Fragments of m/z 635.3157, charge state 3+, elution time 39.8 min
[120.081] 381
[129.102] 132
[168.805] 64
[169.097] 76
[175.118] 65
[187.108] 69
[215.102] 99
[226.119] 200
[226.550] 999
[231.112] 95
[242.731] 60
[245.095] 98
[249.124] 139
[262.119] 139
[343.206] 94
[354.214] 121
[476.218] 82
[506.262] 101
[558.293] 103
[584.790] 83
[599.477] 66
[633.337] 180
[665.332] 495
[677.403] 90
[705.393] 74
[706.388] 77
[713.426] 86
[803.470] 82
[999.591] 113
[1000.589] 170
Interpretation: VDFNVPM[Oxidation]QDGKVTNPAR
Confidence: good
Alternatives: none
Modified residues: oxidation on M7; Calculated monoisotopic mass: 1902.9258 Da; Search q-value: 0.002; Precursor neutral mass: 1902.925 Da
Labelled peaks:
imm F: 120.081
y(1): 175.118
a(2): 187.108
b(2): 215.102
y(3): 343.206
b(4): 476.218
y(5): 558.293
y(12)²⁺: 665.332

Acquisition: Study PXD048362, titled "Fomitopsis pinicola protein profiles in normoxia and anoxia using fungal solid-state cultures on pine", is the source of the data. The specimen is from Fomitopsis pinicola. Proteolysis: trypsin. The spectra were recorded on Orbitrap Exploris 480.